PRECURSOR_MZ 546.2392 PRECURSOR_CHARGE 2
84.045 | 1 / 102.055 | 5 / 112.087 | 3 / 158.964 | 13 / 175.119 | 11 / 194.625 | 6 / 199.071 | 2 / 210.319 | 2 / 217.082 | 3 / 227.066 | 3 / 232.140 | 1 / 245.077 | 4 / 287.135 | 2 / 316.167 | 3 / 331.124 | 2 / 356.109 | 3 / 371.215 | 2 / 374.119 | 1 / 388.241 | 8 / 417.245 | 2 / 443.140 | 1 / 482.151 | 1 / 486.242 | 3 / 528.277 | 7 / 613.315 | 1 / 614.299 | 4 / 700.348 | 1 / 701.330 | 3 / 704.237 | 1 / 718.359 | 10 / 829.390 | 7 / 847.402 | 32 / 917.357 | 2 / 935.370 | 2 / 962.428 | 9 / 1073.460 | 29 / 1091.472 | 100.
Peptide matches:
1. EDESGADGRR, 99%
Mods: none; Error: -0.1 ppm; From protein: Putative Surface associated S-layer protein (NCAV_0187, A0A2K5AP30); Residues: 980-989; Neutral mass: 1090.464 Da; Order not shown by the fragments: G5-D7, G8-R9
Fragment matches: 84.045 (imm. E-H2O), 102.055 (a1+), 112.087 (imm. R-NH3), 175.119 (y1+), 217.082 (a2+), 227.066 (b2-H2O+), 245.077 (b2+), 316.167 (y6++), 331.124 (internal SGAD), 356.109 (b3-H2O+), 371.215 (y3-NH3+), 374.119 (b3+), 388.241 (y3+), 443.140 (b4-H2O+), 486.242 (y4-NH3+), 613.315 (y6-H2O+), 614.299 (y6-NH3+), 700.348 (y7-H2O+), 701.330 (y7-NH3+), 704.237 (b7+), 718.359 (y7+), 829.390 (y8-H2O+), 847.402 (y8+), 917.357 (b9+), 962.428 (y9+), 1091.472 (p+)

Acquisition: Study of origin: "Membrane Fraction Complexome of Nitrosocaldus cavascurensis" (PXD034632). Sample: Candidatus Nitrosocaldus cavascurensis. Protease used: trypsin. The data come from Q Exactive HF. Fragment m/z values are singly charged equivalents where a charge could be assigned, and as recorded otherwise.